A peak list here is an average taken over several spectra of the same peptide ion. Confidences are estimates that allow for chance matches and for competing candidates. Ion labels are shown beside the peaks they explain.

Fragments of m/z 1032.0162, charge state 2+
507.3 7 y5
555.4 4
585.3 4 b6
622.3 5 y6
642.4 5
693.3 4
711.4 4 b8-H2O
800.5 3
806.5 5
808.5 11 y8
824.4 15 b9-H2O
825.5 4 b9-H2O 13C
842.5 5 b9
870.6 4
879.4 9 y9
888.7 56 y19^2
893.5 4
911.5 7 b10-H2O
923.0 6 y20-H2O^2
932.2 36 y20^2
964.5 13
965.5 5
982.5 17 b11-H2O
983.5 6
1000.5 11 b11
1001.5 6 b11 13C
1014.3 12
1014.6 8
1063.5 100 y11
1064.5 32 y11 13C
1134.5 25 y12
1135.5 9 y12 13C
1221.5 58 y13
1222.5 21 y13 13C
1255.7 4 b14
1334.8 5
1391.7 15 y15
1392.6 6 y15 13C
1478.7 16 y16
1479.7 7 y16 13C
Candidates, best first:
1. SISPSLSGISAPSASVDSSASR (prob. 0.99)
Chemical formula: C84H143N25O35
Matched intensity: 86%
Backbone bonds with an ion: 11 of 21
Order not shown by the fragments: S1-I2, P4-L6, G8-I9, P12-S13, S15-V16, S18-R22

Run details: The biological material was derived from Schizosaccharomyces pombe. Fragmentation used: CID. The fragment scans are low resolution (about ±0.5 m/z).